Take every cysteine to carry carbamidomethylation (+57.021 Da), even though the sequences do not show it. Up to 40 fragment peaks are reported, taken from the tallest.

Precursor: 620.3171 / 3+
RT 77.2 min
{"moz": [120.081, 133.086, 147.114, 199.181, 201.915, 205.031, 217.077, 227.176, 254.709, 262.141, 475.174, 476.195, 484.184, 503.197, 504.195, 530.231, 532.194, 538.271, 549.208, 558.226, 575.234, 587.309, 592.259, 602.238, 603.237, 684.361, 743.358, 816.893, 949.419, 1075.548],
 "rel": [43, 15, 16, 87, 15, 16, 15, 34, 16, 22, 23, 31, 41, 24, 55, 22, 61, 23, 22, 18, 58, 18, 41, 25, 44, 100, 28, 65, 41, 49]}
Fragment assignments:
147.114  y1 +K
262.141  y2 +D
587.309  y5 +PLD
684.361  y6 +P
1075.548  y9 +PFF
538.271  y9^2
743.358  y13^2
816.893  y14^2 +F
227.176  b2 +LL
199.181  a2
120.081  Imm-F
Match: LLFGTDHPFFPPLDDK, probability 0.90
PTMs: none
Elemental formula: C90H127N19O24
Calculated mass: 1857.9301 Da
Intensity explained: 45%
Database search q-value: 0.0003
Protein: DNA, SC113 (AO090120000370, Q2U658)
Position in protein: 327-342
Neutral mass: 1857.929 Da
Stretches of unproven order: G4-H7, P8-F10, P12-D14

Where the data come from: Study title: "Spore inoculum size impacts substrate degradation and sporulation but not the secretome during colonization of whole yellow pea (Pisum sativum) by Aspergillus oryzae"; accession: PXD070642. Organisms in this study: Lathyrus oleraceus and Aspergillus oryzae RIB40. Aqueous extracts of colonized peas; SDC lysis, TCEP/CAA reduction-alkylation, Lys-C/trypsin digestion, C18 cleanup; nanoLC C18 85 min gradient, Orbitrap Exploris 480 DDA HCD, technical triplicates. Recorded for this sample: material: aqueous extract of colonized pea; time: 7 days; medium: whole yellow pea (solid-state fermentation). The peptides come from proteins digested with trypsin. The experiment used Orbitrap Exploris 480 as its mass spectrometer.